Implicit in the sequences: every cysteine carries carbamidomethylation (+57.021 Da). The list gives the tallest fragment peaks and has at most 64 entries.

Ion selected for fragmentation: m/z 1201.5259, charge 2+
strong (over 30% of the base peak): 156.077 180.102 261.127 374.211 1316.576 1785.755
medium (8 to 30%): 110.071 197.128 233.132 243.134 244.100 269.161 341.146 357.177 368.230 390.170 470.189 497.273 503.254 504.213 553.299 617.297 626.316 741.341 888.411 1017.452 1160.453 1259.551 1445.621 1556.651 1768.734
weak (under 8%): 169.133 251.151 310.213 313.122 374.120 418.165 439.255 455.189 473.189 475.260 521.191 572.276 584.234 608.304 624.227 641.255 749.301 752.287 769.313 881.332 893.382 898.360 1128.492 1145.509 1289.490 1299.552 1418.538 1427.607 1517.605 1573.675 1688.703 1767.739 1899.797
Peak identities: y1 at 156.077; y2 at 269.161; y3 at 368.230; y4 at 497.273; y5 at 626.316; y6 at 741.341; y7 at 888.411; y8 at 1017.452; y9 at 1145.509; y10 at 1259.551; y11 at 1316.576; y12 at 1445.621; y13 at 1573.675; y14 at 1688.703; y15 at 1785.755; y15++ at 893.382; y16 at 1899.797; b2 at 261.127; b3 at 374.211; b4 at 503.254; b5 at 617.297; y2-H2O at 251.151; y5-H2O at 608.304; y9-NH3 at 1128.492; y11-NH3 at 1299.552; y12-H2O at 1427.607; y13-NH3 at 1556.651; y15-H2O at 1767.739; y15-NH3 at 1768.734; b2-CH4SO at 197.128; b3-CH4SO at 310.213; b4-CH4SO at 439.255; b5-CH4SO at 553.299; a2 at 233.132; a4 at 475.260; internal-LE at 243.134; internal-ENP at 341.146; internal-LEN at 357.177; internal-DEE at 374.120; internal-M(ox)LE at 390.170; internal-NPDQ at 455.189; internal-PDQE at 470.189; internal-DEEV at 473.189; internal-M(ox)LEN at 504.213; internal-EFDE at 521.191; internal-PDQEGN at 641.255; imm(H) at 110.071
Call: IM(ox)LENPDQEGNQEFDEEVLH
Estimated confidence: 0.99
Calculated mass: 2401.0380 Da | Source protein: DNA-directed RNA polymerase subunit alpha (rpoA, A0A2G8I966) | Location: 233-252 | Measured neutral mass: 2401.037 Da | Order not shown by the fragments: I1-M2

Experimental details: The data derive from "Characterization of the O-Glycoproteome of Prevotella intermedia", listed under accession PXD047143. The material is from Prevotella intermedia ATCC 25611 = DSM 20706. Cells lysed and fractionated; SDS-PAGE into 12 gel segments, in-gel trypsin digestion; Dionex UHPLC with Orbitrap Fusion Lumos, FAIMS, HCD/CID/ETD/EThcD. Sample conditions: strain: ATCC 25611. The protease here was trypsin. Spectra were acquired on Orbitrap Fusion Lumos.